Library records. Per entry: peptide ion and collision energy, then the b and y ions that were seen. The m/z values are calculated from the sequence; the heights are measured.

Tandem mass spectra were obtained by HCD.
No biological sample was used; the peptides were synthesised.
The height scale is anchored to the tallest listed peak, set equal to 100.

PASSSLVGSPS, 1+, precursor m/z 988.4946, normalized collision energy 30
```text
(169.097, 17.5) b2
(203.103, 26.2) y2
(256.129, 50.0) b3
(343.161, 35.0) b4
(430.193, 52.5) b5
(446.225, 15.0) y5
(543.277, 100.0) b6
(642.346, 76.3) b7
(786.399, 62.5) b9
```

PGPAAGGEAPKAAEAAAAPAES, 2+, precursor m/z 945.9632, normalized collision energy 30
```text
(155.081, 2.0) b2
(235.092, 8.0) y2
(252.134, 3.0) b3
(306.130, 5.0) y3
(323.171, 10.0) b4
(394.208, 14.0) b5
(403.182, 100.0) y4
(474.219, 18.0) y5
(502.762, 2.0) b12²⁺
(508.251, 1.0) b7
(538.280, 2.0) b13²⁺
(545.257, 1.0) y6
(602.801, 2.0) b14²⁺
(616.294, 1.0) y7
(637.294, 15.0) b8
(638.320, 6.0) b15²⁺
(673.839, 10.0) b16²⁺
(708.331, 29.0) b9
(709.357, 18.0) b17²⁺
(744.876, 14.0) b18²⁺
(793.402, 3.0) b19²⁺
(805.384, 2.0) b10
(828.921, 2.0) b20²⁺
(893.442, 4.0) b21²⁺
(933.479, 3.0) b11
(1004.516, 5.0) b12
(1075.553, 6.0) b13
(1183.595, 2.0) y13
(1204.596, 3.0) b14
(1275.633, 4.0) b15
(1346.670, 7.0) b16
(1417.707, 11.0) b17
(1488.744, 34.0) b18
(1497.718, 2.0) y17
```

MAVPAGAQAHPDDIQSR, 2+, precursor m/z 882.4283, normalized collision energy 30
```text
(175.119, 3.0) y1
(203.085, 27.0) b2
(262.151, 2.0) y2
(302.153, 6.0) b3
(390.210, 2.0) y3
(484.233, 2.0) y8²⁺
(503.294, 14.0) y4
(598.302, 2.0) b7
(618.321, 12.0) y5
(647.810, 7.0) y12²⁺
(683.329, 3.0) y13²⁺
(726.360, 3.0) b8
(731.855, 100.0) y14²⁺
(733.348, 3.0) y6
(781.390, 9.0) y15²⁺
(797.397, 3.0) b9
(830.400, 53.0) y7
(934.456, 7.0) b10
(967.459, 22.0) y8
(1038.496, 13.0) y9
(1166.555, 6.0) y10
(1237.592, 3.0) y11
(1261.563, 2.0) b13
(1294.613, 6.0) y12
(1365.651, 5.0) y13
(1462.703, 18.0) y14
```

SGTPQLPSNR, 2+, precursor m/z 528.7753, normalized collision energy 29
```text
(145.061, 3.0) b2
(175.119, 2.0) y1
(246.108, 9.0) b3
(376.194, 2.0) y3
(406.225, 100.0) y7²⁺
(456.749, 5.0) y8²⁺
(473.247, 64.0) y4
(584.304, 3.0) b6
(586.331, 33.0) y5
(714.389, 13.0) y6
(811.442, 41.0) y7
```

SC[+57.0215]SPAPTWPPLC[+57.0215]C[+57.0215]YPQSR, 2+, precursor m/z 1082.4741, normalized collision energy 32
```text
(175.119, 2.0) y1
(248.070, 4.0) b2
(335.102, 4.0) b3
(432.155, 1.0) b4
(487.262, 8.0) y4
(503.192, 4.0) b5
(639.292, 30.0) y10²⁺
(650.326, 2.0) y5
(701.292, 2.0) b7
(732.332, 2.0) y11²⁺
(810.356, 3.0) y6
(831.382, 4.0) y13²⁺
(887.372, 3.0) b8
(970.387, 4.0) y7
(1180.524, 14.0) y9
(1277.577, 100.0) y10
(1463.656, 8.0) y11
(1564.703, 2.0) y12
(1661.756, 16.0) y13
```

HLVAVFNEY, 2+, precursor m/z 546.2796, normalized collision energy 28
```text
(182.081, 41.0) y1
(251.150, 16.0) b2
(311.124, 7.0) y2
(334.200, 3.0) b6²⁺
(350.219, 12.0) b3
(391.221, 3.0) b7²⁺
(421.256, 31.0) b4
(425.167, 4.0) y3
(455.743, 8.0) b8²⁺
(520.324, 100.0) b5
(572.235, 2.0) y4
(667.393, 42.0) b6
(781.436, 38.0) b7
(910.478, 26.0) b8
```

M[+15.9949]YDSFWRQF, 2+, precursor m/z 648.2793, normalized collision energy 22
```text
(166.086, 24.0) y1
(294.145, 13.0) y2
(311.106, 48.0) b2
(426.133, 41.0) b3
(450.246, 48.0) y3
(501.711, 11.0) b7²⁺
(513.165, 18.0) b4
(565.740, 52.0) b8²⁺
(636.325, 68.0) y4
(660.233, 11.0) b5
(783.394, 31.0) y5
(846.313, 13.0) b6
(870.426, 60.0) y6
(985.453, 100.0) y7
(1002.414, 26.0) b7
(1130.472, 6.0) b8
(1148.516, 14.0) y8
```

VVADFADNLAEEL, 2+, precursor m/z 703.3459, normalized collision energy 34
```text
(132.102, 100.0) y1
(199.144, 73.5) b2
(261.145, 24.5) y2
(270.181, 12.2) b3
(385.208, 20.4) b4
(390.187, 10.2) y3
(461.224, 4.1) y4
(532.277, 16.3) b5
(603.314, 12.2) b6
(718.341, 24.5) b7
(832.384, 61.2) b8
(945.468, 42.8) b9
(1016.505, 8.2) b10
```

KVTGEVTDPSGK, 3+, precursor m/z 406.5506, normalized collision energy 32
```text
(147.113, 5.0) y1
(194.613, 9.0) y4²⁺
(204.134, 16.0) y2
(228.171, 3.0) b2
(252.127, 1.0) y5²⁺
(258.145, 2.0) b5²⁺
(291.166, 22.0) y3
(329.218, 4.0) b3
(386.240, 5.0) b4
(388.219, 100.0) y4
(503.246, 11.0) y5
(515.282, 37.0) b5
(604.294, 20.0) y6
(614.351, 11.0) b6
(703.362, 2.0) y7
```

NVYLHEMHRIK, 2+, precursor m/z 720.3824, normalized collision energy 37
```text
(147.113, 24.3) y1
(214.119, 82.4) b2
(260.197, 4.1) y2
(377.182, 60.8) b3
(416.298, 14.9) y3
(475.753, 36.5) y7²⁺
(532.295, 14.9) y8²⁺
(553.357, 18.9) y4
(613.827, 14.9) y9²⁺
(684.397, 47.3) y5
(813.440, 66.2) y6
(950.499, 100.0) y7
(1063.583, 40.6) y8
(1226.646, 31.1) y9
```

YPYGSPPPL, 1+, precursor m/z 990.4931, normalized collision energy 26
```text
(229.155, 4.0) y2
(261.123, 1.0) b2
(326.207, 10.0) y3
(423.260, 100.0) y4
(510.292, 3.0) y5
(568.240, 6.0) b5
(665.293, 6.0) b6
(730.377, 1.0) y7
(762.346, 3.0) b7
(827.430, 3.0) y8
```